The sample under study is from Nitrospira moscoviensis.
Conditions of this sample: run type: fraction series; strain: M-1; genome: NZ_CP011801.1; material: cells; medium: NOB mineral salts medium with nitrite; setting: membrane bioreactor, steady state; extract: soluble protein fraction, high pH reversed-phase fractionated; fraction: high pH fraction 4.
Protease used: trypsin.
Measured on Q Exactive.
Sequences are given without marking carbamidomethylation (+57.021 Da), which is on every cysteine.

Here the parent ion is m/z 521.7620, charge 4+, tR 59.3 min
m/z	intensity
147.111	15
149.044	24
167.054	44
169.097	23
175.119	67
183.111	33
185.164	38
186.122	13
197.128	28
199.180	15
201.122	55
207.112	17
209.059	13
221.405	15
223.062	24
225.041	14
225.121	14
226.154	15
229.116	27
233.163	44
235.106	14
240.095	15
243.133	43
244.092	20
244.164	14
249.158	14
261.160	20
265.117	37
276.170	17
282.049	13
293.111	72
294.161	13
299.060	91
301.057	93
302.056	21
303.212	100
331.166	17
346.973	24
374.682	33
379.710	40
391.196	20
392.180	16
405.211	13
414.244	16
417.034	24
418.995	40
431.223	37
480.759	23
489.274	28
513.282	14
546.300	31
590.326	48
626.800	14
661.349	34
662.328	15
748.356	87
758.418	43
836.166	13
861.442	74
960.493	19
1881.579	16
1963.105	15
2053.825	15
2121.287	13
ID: FKEINEAYEVLSDQDKR
Assignment confidence: 0.99
PTMs: none
Theoretical neutral mass: 2083.0222 Da
Source protein: Chaperone protein DnaJ (dnaJ, A0A0K2GD60)
Protein positions: 53-69
Organism: Nitrospira moscoviensis
Neutral mass: 2083.019 Da
Residues the ladder does not order: F1-K2, I4-E6, A7-E9, Q14-D15
Ion assignments: 175.119 -> y1 | 303.212 -> y2 | 546.300 -> y4 | 331.166 -> y5++ | 748.356 -> y6 | 374.682 -> y6++ | 861.442 -> y7 | 431.223 -> y7++ | 480.759 -> y8++ | 662.328 -> y11++ | 276.170 -> b2 | 405.211 -> b3 | 392.180 -> int. YEV